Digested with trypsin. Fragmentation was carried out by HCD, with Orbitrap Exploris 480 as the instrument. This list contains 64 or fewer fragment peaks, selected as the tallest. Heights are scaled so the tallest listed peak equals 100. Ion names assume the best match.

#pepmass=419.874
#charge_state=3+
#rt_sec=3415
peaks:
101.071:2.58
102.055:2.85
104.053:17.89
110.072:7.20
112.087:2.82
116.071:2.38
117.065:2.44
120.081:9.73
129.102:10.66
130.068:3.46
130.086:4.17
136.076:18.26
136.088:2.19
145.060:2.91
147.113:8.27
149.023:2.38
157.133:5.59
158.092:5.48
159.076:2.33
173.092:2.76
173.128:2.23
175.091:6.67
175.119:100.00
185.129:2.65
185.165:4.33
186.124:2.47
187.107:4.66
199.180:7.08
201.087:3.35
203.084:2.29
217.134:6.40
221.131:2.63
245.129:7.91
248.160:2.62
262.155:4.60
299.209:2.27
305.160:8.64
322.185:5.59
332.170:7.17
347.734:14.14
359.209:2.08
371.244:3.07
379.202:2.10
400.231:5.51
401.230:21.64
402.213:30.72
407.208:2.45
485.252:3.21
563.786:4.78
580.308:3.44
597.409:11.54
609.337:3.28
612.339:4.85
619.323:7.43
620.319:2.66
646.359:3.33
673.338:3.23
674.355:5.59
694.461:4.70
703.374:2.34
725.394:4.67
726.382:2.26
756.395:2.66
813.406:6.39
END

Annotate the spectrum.
imm. E: 102.055
imm. M: 104.053
imm. H: 110.072
imm. R-NH3: 112.087
y1-NH3: 158.092
int. AE-CO: 173.092
a2: 175.091
y1: 175.119
int. AE: 201.087
b2: 203.084
y3-H2O: 401.230
y3-NH3: 402.213
y7++: 407.208
y10++: 563.786
y5: 619.323
y6: 756.395
y7: 813.406

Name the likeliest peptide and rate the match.
MAEIGHAELMR (secure, 98%)

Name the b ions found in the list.
b2.

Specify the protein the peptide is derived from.
Rhizopine catabolism protein (mocC, Q1MJ72, Rhizobium johnstonii), residues 280 to 290 (other genes whose proteins hold it: 8).

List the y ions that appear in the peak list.
y1, y5, y6, y7 and y10.

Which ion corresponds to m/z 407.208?
What appears at m/z 407.208 is y7++, namely the last 7 residues (GHAELMR), charge 2+.